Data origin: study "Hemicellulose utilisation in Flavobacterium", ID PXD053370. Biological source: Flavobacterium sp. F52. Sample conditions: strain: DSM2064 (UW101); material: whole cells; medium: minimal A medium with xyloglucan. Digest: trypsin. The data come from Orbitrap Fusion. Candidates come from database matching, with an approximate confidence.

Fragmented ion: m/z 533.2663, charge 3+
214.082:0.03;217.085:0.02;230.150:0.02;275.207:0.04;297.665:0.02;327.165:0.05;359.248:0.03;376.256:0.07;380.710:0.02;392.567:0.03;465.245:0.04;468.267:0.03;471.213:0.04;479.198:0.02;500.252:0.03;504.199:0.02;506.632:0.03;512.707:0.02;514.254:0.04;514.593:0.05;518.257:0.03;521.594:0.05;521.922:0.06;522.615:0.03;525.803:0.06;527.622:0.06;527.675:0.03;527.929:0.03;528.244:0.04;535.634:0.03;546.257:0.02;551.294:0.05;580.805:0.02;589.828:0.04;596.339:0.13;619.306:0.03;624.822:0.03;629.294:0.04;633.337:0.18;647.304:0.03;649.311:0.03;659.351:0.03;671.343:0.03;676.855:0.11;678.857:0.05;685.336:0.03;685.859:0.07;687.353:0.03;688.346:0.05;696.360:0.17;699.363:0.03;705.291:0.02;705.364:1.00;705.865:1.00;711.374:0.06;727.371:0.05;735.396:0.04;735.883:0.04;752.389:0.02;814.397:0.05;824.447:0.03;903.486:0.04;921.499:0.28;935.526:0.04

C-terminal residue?
K (lysine).

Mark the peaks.
y(2)+ +KK 275.207 | y(3)+ +T 376.256 | y(5)+ +GY 596.339 | y(6)+ +D 711.374 | y(7)+ +L 824.447 | y(8)+ +P 921.499 | y(10)++ +EK 589.828 | y(11)++ +S 633.337 | y(12)++ +S 676.855 | y(13)++ +G 705.364 | y(8)-H2O+ 903.486 | y(11)-NH3++ 624.822 | y(13)-H2O++ 696.360 | TK internal 230.150 | PLDGY internal 546.257 | PLDGYT internal 647.304 | y(13)++ isotope 705.865

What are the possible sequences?
- GMGSSEKPLDGYTKK [99%]

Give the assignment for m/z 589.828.
Identity of m/z 589.828: y(10)++ - the last 10 residues (EKPLDGYTKK), charge 2+.

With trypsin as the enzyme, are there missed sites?
Yes: after K14 (1 in all).

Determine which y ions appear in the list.
y2, y3, y5, y6, y7, y8, y10, y11, y12 and y13.